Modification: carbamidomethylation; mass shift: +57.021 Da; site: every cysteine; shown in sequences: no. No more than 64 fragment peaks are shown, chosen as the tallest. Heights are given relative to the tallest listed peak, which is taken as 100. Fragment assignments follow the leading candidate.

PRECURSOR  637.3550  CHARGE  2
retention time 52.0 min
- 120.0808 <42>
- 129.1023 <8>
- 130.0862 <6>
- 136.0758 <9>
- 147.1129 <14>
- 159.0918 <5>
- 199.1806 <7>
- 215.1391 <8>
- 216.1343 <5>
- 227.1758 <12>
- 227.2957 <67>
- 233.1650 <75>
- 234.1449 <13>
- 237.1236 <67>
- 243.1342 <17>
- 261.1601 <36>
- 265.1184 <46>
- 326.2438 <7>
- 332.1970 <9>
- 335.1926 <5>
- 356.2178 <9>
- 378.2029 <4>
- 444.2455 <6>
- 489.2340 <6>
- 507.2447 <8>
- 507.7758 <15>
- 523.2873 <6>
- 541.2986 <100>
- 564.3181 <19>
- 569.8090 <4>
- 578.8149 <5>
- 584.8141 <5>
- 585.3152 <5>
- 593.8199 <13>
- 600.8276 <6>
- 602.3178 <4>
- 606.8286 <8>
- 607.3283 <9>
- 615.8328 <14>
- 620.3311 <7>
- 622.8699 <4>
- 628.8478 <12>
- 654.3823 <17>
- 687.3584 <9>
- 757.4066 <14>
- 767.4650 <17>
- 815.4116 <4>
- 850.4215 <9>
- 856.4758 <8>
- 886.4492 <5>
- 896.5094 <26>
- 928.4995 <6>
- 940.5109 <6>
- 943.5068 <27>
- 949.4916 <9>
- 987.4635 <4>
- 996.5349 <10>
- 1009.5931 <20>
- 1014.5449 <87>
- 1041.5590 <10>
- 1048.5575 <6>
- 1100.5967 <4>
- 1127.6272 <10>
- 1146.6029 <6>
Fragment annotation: 541.30 -> y5 | 237.12 -> a2 | 265.12 -> b2 | 896.51 -> y8 | 1009.59 -> y9 | 654.38 -> y6 | 767.47 -> y7 | 147.11 -> y1 | 628.85 -> p-NH3++ | 356.22 -> internal-IEL | 136.08 -> Y immonium | 507.24 -> b4 | 129.10 -> y1-H2O | 620.33 -> b5 | 130.09 -> y1-NH3 | 444.25 -> y4 | 523.29 -> y5-H2O | 489.23 -> b4-H2O | 602.32 -> b5-H2O | 378.20 -> b3
Candidate: TYIELLPPAEK
How sure: 99%
Modified residues: none | Molecular formula: C60H96N12O18 | Calculated mass: 1272.6966 Da | Explained intensity: 38% | From protein: Sorbin and SH3 domain-containing protein 1 (SORBS1, Q9BX66) | Order taken from the database: T1-Y2, P8-E10

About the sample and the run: The material is from Homo sapiens. Digest: trypsin. Fragment spectra were generated by HCD and measured on Orbitrap Exploris 480.